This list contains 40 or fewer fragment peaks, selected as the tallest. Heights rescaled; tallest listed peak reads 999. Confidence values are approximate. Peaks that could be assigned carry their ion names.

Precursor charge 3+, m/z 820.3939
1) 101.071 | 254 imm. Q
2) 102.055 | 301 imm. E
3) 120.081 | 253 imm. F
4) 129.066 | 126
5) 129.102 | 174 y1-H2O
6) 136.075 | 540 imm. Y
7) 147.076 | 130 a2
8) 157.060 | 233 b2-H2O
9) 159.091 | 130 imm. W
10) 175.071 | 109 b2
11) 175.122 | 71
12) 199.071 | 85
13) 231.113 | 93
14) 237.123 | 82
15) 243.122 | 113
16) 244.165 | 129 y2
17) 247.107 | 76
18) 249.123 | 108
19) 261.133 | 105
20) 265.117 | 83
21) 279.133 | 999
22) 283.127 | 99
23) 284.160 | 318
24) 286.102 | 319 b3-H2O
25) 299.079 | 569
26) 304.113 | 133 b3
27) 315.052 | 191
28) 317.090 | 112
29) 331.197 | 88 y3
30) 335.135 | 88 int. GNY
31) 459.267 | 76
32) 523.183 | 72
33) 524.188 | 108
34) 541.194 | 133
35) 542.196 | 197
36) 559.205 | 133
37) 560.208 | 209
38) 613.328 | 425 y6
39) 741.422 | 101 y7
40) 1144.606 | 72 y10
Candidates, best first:
1. SSEYQGNYLSWFQQKPGQSPK (prob. 0.90)
Modifications: none
Calculated monoisotopic mass: 2458.1553 Da
Share of listed intensity explained: 46%
Bond coverage: 7 of 20
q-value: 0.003
Neutral mass: 2458.160 Da
Peptide ends: one end was not made by the enzyme
Order not shown by the fragments: Y4-W11, F12-Q14, P16-Q18, P20-K21

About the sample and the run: The sample was taken from Rattus norvegicus. Recorded for this sample: method: nanoLC-MS/MS, data-dependent acquisition, label-free. Enzyme: trypsin.